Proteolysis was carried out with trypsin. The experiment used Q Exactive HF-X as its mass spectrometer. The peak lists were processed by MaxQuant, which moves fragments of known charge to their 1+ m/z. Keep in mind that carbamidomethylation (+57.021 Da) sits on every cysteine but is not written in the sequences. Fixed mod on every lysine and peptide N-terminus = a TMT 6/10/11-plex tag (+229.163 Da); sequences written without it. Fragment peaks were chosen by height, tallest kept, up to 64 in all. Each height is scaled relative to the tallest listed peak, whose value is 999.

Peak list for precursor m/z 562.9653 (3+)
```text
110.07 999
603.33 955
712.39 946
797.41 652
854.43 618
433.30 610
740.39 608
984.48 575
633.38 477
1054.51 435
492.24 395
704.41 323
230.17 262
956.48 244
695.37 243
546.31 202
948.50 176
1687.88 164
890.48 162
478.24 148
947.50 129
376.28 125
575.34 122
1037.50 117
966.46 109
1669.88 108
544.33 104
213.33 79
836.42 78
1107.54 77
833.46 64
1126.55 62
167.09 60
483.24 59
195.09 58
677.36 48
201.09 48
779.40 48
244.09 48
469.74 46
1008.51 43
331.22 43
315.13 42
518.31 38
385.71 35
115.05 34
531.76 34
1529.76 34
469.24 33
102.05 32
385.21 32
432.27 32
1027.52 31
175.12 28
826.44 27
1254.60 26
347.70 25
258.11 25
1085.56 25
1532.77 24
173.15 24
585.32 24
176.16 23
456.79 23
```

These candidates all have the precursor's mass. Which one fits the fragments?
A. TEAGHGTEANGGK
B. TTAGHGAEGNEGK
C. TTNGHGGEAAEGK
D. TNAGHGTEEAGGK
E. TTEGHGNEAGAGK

Option C. b and y ions matched: 4 for A, 5 for B, 17 for C, 5 for D and 6 for E.

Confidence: confident
Peak labels: 102.05 -> imm(E); 110.07 -> imm(H); 115.05 -> int(GG); 167.09 -> int(GH-CO); 195.09 -> int(GH); 201.09 -> int(EA); 230.17 -> tag ion; 244.09 -> int(GGE); 258.11 -> int(GEA); 315.13 -> int(GGEA); 331.22 -> b1; 376.28 -> y1; 432.27 -> b2; 433.30 -> y2; 483.24 -> b8-H2O^2+; 492.24 -> b8^2+; 518.31 -> a3; 544.33 -> y3-H2O; 546.31 -> b3; 575.34 -> a4; 585.32 -> b4-H2O; 603.33 -> b4; 633.38 -> y4; 704.41 -> y5; 712.39 -> a5; 740.39 -> b5; 779.40 -> b6-H2O; 797.41 -> b6; 826.44 -> a7; 833.46 -> y6; 836.42 -> b7-H2O; 854.43 -> b7; 890.48 -> y7; 947.50 -> y8; 1054.51 -> b9; 1107.54 -> b10-H2O; 1254.60 -> b11